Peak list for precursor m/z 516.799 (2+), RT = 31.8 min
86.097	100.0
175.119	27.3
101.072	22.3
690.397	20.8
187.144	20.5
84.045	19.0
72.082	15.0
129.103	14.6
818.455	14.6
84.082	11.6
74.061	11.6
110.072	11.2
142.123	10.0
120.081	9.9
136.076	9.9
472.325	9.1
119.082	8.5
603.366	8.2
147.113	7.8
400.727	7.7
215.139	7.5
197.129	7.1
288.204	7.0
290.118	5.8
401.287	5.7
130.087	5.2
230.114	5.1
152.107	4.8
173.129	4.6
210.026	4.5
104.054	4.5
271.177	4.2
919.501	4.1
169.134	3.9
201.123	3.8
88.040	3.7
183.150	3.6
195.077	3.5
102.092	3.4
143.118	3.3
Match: LTQSMAIIR (confident)
Modifications: none
Share of listed intensity explained: 69%
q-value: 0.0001
Protein: Glutathione S-transferase class-mu 26 kDa isozyme (P08515)
Taxon: Schistosoma japonicum
Order taken from the database: none
Matched peaks:
86.097	100.0 imm. L/I
175.119	27.3 y1
101.072	22.3 imm. Q
690.397	20.8 y6
187.144	20.5 a2
84.045	19.0 imm. Q-NH3
72.082	15.0 ?
129.103	14.6 ?
818.455	14.6 y7
84.082	11.6 ?
74.061	11.6 imm. T
110.072	11.2 ?
142.123	10.0 ?
120.081	9.9 ?
136.076	9.9 ?
472.325	9.1 y4
119.082	8.5 ?
603.366	8.2 y5
147.113	7.8 ?
400.727	7.7 y7-H2O^2+
215.139	7.5 b2
197.129	7.1 b2-H2O
288.204	7.0 y2
290.118	5.8 internal SMA
401.287	5.7 y3
130.087	5.2 ?
230.114	5.1 internal TQ
152.107	4.8 ?
173.129	4.6 ?
210.026	4.5 ?
104.054	4.5 imm. M
271.177	4.2 y2-NH3
919.501	4.1 y8
169.134	3.9 ?
201.123	3.8 ?
88.040	3.7 ?
183.150	3.6 ?
195.077	3.5 ?
102.092	3.4 ?
143.118	3.3 ?

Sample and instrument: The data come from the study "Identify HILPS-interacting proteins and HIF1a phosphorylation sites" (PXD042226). Derived from Homo sapiens. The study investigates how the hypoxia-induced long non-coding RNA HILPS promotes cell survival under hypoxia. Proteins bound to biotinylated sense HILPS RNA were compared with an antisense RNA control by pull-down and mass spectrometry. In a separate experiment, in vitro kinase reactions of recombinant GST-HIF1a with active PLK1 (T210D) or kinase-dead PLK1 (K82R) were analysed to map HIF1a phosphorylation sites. Experimental condition: material: in vitro kinase reaction (recombinant GST-HIF1a); treatment: kinase: PLK1 K82R (kinase-dead control). Protein digestion was performed with trypsin. Acquisition: HCD on Q Exactive.